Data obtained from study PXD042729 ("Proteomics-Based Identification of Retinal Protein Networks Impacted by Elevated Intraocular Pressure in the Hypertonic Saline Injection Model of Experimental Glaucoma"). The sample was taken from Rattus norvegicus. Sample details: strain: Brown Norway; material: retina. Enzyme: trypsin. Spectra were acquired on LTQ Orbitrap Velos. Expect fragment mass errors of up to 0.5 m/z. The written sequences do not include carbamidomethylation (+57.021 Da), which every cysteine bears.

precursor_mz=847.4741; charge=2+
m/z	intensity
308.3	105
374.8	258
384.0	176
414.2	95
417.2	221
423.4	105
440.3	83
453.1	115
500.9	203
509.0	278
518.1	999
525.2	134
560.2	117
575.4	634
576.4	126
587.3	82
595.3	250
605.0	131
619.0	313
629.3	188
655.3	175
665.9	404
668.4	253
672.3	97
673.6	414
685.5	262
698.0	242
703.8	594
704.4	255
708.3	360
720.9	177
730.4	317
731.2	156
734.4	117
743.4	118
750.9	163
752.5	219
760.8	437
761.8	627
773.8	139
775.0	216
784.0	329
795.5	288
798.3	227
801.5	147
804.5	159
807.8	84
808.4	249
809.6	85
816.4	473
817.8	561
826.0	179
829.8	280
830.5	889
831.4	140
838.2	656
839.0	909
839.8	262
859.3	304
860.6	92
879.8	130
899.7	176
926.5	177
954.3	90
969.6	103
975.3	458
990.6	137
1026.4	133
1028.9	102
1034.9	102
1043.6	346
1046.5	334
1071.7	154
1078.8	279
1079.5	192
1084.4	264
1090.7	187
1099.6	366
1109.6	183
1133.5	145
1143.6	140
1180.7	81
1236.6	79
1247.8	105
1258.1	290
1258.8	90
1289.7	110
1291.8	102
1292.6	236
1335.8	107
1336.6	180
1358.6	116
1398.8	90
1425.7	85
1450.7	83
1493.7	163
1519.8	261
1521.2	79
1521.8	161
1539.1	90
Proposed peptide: INSTEDRAVLHVALR
Match confidence: 0.99
Lower-ranked matches: none found
Modifications: none
Chemical formula: C72H124N24O23
Calculated mass: 1692.9271 Da
Mass error: +3.9 ppm
Matched intensity: 19%
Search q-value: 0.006
Taxon: Rattus norvegicus
Measured neutral mass: 1692.934 Da
Ion assignments: [(518.1, "y9 2+"), (575.4, "y10 2+"), (595.3, "y5"), (619.0, "b11 2+"), (708.3, "y6"), (816.4, "b7"), (838.2, "precursor-H2O 2+"), (1099.6, "b10"), (1236.6, "b11"), (1335.8, "b12"), (1519.8, "b14")]